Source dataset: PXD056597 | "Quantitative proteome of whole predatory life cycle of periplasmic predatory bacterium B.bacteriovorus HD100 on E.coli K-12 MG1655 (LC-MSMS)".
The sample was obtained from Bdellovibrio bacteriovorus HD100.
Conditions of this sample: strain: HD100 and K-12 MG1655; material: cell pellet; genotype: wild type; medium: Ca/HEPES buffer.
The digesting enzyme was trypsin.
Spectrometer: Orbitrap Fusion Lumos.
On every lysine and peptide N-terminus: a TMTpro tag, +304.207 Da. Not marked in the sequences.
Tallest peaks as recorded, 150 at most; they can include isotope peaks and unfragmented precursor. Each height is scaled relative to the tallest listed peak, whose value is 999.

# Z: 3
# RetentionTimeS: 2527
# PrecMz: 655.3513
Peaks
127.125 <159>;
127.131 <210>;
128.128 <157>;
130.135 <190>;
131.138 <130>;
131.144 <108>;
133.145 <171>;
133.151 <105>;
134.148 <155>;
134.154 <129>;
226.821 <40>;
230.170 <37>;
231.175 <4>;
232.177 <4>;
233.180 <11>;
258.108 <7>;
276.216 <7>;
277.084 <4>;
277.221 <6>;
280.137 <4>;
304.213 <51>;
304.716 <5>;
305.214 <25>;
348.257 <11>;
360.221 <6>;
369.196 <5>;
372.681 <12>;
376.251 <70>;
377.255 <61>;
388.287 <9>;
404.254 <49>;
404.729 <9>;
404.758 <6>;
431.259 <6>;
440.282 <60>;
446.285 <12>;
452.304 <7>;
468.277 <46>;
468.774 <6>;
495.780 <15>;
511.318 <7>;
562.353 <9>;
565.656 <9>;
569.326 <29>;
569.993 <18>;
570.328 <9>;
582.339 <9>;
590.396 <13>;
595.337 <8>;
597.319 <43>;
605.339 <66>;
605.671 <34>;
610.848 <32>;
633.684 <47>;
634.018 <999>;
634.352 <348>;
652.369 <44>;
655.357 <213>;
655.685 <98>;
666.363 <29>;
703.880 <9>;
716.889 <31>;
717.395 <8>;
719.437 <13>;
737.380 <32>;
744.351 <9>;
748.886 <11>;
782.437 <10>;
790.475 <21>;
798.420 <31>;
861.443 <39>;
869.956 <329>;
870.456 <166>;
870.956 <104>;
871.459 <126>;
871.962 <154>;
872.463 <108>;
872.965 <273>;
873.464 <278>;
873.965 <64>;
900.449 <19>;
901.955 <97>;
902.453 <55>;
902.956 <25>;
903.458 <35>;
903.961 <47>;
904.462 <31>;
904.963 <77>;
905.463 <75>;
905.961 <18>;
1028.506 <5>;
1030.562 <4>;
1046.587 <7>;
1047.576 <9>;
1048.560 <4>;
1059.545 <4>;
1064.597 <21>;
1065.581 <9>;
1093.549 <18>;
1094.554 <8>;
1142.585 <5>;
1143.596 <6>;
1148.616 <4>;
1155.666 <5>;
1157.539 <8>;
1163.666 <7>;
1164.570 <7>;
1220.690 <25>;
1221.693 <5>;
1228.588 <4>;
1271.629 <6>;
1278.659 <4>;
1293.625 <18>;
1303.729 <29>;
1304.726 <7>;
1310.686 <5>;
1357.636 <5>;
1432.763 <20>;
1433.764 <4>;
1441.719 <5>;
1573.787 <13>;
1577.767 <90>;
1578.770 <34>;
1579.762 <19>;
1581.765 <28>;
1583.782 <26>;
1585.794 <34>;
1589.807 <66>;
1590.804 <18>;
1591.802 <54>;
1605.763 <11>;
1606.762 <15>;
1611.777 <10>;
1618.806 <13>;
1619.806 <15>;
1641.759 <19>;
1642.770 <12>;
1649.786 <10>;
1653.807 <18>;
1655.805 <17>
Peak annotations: 634.018 (parent-CH4SO+++), 634.352 (parent-CH4SO+++ isotope), 127.131 (tag reporter), 130.135 (tag reporter), 133.145 (tag reporter), 127.125 (tag reporter), 128.128 (tag reporter), 134.148 (tag reporter), 131.138 (tag reporter), 134.154 (tag reporter), 131.144 (tag reporter), 133.151 (tag reporter), 440.282 (a1), 304.213 (y2++), 404.254 (y4++), 468.277 (b1), 597.319 (b2), 610.848 (y8++), 737.380 (b4-CH4SO), 716.889 (y10-CH4SO++), 569.326 (a2), 1303.729 (y9-CH4SO), 1220.690 (y8), 305.214 (cleaved tag), 1064.597 (y6), 790.475 (y4-NH3), 1432.763 (y10-CH4SO), 900.449 (b5), 1293.625 (b9-CH4SO), 1093.549 (b7-CH4SO), 719.437 (y3-NH3), 590.396 (y2-NH3), 748.886 (y10++), 744.351 (b3), 570.328 (a2 isotope), 1047.576 (y6-NH3), 582.339 (y7++), 717.395 (y10-CH4SO++ isotope), 1094.554 (b7-CH4SO isotope), 1157.539 (b7), 1304.726 (y9-CH4SO isotope), 1046.587 (y6-H2O), 1163.666 (y7), 404.758 (y4++ isotope), 360.221 (y3-NH3++), 304.716 (y2++ isotope), 1028.506 (b6), 1221.693 (y8 isotope), 1357.636 (b9), 1228.588 (b8), 1433.764 (y10-CH4SO isotope)
Matches:
1. YEM[+15.9949]GVQEAEKR	90%
Molecular formula: C72[13C]14H140N18[15N]4O27S; Calculated mass: 1963.0330 Da; Precursor mass error: -0.5 ppm; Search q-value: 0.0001; Source protein: peptidylprolyl isomerase (ppiD, Q6MRQ5); Observed mass: 1963.032 Da